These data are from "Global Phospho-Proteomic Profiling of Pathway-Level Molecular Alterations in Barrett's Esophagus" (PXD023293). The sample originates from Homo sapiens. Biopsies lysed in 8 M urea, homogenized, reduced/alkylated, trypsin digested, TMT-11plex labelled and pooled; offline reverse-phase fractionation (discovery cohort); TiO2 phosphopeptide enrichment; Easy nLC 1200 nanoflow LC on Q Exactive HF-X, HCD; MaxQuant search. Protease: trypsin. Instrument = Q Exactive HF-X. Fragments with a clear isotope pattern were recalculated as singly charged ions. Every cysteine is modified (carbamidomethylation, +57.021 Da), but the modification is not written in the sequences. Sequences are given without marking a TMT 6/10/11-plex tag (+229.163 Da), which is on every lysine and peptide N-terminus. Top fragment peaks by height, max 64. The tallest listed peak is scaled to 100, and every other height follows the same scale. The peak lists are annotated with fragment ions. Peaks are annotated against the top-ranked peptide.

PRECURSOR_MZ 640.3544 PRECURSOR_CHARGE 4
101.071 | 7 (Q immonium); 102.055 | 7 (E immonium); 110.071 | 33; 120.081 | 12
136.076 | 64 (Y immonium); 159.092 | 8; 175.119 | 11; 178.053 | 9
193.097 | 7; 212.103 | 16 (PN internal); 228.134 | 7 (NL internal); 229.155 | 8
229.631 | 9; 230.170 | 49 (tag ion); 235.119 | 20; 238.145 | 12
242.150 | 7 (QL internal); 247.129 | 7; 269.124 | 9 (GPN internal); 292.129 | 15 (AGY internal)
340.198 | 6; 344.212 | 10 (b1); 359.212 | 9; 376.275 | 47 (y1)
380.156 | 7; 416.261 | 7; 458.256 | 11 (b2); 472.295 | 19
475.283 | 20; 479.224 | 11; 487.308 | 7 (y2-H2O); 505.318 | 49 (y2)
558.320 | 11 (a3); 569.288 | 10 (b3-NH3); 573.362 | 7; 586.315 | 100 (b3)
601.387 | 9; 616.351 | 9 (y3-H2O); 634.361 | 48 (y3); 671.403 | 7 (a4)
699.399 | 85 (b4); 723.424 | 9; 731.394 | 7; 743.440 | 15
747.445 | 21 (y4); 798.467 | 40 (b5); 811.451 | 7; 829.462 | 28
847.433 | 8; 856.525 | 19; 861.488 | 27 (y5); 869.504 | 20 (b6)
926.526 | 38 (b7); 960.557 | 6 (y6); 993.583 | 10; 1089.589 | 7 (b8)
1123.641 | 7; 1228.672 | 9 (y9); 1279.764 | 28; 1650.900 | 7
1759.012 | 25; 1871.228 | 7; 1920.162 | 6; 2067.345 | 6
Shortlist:
1) NNQLVAGYLQGPNVNLEEK - 0.99
PTMs: only the fixed ones; Formula: C107[13C]8H186N28[15N]2O35; Calculated monoisotopic mass: 2557.3906 Da; Precursor mass error: -0.8 ppm; Protein's organism: Homo sapiens